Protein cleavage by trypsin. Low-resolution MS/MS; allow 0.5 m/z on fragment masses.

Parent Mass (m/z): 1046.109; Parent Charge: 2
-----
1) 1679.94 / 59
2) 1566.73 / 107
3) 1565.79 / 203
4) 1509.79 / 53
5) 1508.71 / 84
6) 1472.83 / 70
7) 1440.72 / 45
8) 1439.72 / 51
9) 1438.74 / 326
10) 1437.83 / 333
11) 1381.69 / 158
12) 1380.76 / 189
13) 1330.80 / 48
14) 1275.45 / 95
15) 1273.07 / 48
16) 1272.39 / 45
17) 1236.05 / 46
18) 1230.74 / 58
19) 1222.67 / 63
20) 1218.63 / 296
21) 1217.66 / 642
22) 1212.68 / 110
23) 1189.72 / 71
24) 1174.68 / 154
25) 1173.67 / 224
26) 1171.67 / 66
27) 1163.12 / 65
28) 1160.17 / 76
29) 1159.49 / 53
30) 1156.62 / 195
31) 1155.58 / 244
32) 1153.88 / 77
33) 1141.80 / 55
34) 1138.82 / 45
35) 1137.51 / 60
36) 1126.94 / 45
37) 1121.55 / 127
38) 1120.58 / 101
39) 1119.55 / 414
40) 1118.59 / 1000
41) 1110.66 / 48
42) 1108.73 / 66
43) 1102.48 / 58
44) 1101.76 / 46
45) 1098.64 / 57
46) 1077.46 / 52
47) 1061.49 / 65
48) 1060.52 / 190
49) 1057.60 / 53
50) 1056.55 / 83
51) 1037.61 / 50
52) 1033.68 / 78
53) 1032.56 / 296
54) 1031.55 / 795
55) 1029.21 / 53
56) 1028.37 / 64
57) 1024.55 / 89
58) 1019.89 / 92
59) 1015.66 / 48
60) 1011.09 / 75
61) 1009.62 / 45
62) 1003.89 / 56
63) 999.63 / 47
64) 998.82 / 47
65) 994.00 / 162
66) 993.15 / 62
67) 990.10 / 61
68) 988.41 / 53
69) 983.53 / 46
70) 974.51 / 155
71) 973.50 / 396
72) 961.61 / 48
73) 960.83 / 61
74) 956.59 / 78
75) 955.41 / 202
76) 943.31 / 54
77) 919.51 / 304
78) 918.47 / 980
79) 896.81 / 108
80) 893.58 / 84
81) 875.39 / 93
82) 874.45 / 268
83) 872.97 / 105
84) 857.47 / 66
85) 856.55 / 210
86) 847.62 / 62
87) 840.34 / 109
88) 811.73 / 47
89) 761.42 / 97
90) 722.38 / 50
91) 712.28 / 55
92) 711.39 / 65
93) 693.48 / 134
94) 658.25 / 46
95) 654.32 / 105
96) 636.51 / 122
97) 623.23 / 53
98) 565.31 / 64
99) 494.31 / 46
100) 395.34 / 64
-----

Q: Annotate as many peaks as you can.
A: 494.31 -> y4, 623.23 -> y5 +E, 722.38 -> y6 +V, 918.47 -> y8 +PV, 1031.55 -> y9 +L, 1118.59 -> y10 +S, 1217.66 -> y11 +V, 1380.76 -> y12 +Y, 1437.83 -> y13 +G, 1508.71 -> y14 +A, 1565.79 -> y15 +G, 896.81 -> y17^2 +IL, 654.32 -> b7, 711.39 -> b8 +G, 874.45 -> b9 +Y, 973.50 -> b10 +V, 1060.52 -> b11 +S, 1173.67 -> b12 +L, 395.34 -> b4-H2O, 565.31 -> b6-H2O, 636.51 -> b7-H2O, 693.48 -> b8-H2O, 856.55 -> b9-H2O, 955.41 -> b10-H2O, 1155.58 -> b12-H2O, 857.47 -> b9-H2O iso1, 875.39 -> b9 iso1, 919.51 -> y8 iso1, 956.59 -> b10-H2O iso1, 974.51 -> b10 iso1, 1032.56 -> y9 iso1, 1061.49 -> b11 iso1, 1119.55 -> y10 iso1, 1156.62 -> b12-H2O iso1, 1174.68 -> b12 iso1, 1218.63 -> y11 iso1, 1381.69 -> y12 iso1, 1438.74 -> y13 iso1, 1509.79 -> y14 iso1, 1566.73 -> y15 iso1

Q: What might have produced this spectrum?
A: SVLILGAGYVSLPVVEYLAK
Match probability: 99%
Not ruled out: none

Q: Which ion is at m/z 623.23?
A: The m/z 623.23 peak is y5, meaning the last 5 residues (EYLAK), charge 1+.

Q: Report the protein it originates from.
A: Saccharopine dehydrogenase (NAD(+), L-glutamate-forming) (A0A8W8LL21), residues 531 to 550 (not unique: other genes encoding it, 1).

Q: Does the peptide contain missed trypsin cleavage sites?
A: There are none.

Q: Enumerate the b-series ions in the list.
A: b7, b8, b9, b10, b11 and b12.